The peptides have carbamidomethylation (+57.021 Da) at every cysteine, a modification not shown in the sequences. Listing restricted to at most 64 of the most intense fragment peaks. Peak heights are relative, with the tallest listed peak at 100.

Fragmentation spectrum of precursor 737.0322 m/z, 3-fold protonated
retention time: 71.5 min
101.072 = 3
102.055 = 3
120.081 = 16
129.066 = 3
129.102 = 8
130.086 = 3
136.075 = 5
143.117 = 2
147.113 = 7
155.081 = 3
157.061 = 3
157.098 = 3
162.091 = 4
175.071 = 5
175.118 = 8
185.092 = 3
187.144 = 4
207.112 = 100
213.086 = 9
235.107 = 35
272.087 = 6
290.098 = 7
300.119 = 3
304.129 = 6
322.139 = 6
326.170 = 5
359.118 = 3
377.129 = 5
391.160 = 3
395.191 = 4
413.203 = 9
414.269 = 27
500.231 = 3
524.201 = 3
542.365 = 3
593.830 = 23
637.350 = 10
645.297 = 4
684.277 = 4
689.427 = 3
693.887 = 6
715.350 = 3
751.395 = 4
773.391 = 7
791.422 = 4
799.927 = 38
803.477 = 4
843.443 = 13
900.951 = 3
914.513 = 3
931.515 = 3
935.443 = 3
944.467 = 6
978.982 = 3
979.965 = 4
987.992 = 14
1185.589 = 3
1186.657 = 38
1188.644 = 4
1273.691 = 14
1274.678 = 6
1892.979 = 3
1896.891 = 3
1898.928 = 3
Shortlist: {"SFSSDSPDLSPSAQNFKPGLK": "99%"}
Calculated monoisotopic mass: 2208.0699 Da
Bonds covered: 14 of 20
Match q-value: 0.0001
Precursor neutral mass: 2208.075 Da
Peak identities: y1 +K = 147.11; y4 +PGL = 414.27; y5 +K = 542.37; y6 +F = 689.43; y7 +N = 803.48; y11 = 1186.66; y11++ = 593.83; y12 +S = 1273.69; y12++ = 637.35; y13++ +L = 693.89; y14++ +D = 751.40; y15++ +P = 799.93; y16++ +S = 843.44; y17++ +D = 900.95; y18++ +S = 944.47; y19++ +S = 987.99; b2 +SF = 235.11; b3 +S = 322.14; b5 +SD = 524.20; y1-H2O = 129.10; y1-NH3 = 130.09; y8-NH3 = 914.51; y15-NH3++ = 791.42; y19-H2O++ = 978.98; b3-H2O = 304.13; b4-H2O = 391.16; a2 = 207.11; internal-PG = 155.08; internal-SS-H2O = 157.06; internal-SP-CO = 157.10; internal-SS = 175.07; internal-SP = 185.09; internal-PD = 213.09; internal-SSD-H2O = 272.09; internal-SSD = 290.10; internal-DSP = 300.12; internal-PDL = 326.17; internal-SSDS = 377.13; internal-SPDL = 413.20; internal-PSAQNF = 645.30; Imm-Q = 101.07; Imm-F = 120.08

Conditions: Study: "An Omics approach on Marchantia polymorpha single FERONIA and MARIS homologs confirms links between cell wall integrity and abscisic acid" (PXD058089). The sample comes from Marchantia polymorpha. Recorded for this sample: run type: fraction series; material: thallus with rhizoids; pooled conditions: Tak-1, Tak-2, Mpfer-1, Mpmri-1; extract: strong cation exchange fractionation; fraction: SCX fraction 7. Proteins were subjected to digestion with trypsin. Mass spectrometer: Q Exactive Plus. Fragmentation method: HCD.